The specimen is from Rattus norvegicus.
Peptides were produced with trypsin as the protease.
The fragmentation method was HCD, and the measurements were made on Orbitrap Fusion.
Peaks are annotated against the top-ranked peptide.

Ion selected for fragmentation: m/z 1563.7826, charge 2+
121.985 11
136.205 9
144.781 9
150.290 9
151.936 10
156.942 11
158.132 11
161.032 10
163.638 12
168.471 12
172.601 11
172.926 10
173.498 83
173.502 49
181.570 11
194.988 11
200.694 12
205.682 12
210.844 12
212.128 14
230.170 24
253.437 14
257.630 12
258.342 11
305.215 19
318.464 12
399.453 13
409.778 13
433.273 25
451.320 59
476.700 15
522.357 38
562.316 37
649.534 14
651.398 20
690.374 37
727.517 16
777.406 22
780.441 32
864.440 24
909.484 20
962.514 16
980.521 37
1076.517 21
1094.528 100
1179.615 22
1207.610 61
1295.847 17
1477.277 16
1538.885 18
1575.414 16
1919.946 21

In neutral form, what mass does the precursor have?
A neutral mass of 3125.551 Da follows from (m/z − 1.00728) × 2.

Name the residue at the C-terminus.
That is lysine (K).

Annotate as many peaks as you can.
305.22: cleaved tag
433.27: b1
451.32: y1
522.36: y2
562.32: b2
651.40: y3
690.37: b3
777.41: b4
780.44: y4
864.44: b5
909.48: y5
962.51: y6-H2O
980.52: y6
1076.52: b7-H2O
1094.53: b7
1179.62: y8
1207.61: b8
1919.95: y15

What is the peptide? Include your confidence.
#1 [TMTpro]-QEQSSTEIPLQAESDQAAEEEAK[TMTpro], confident

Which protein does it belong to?
A-kinase anchor protein 12 (Akap12, Q5QD51), residues 232 to 254.

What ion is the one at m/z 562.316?
m/z 562.316 corresponds to b2, i.e. the first 2 residues (QE), charge 1+.

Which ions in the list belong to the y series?
y1, y2, y3, y4, y5, y6, y8 and y15.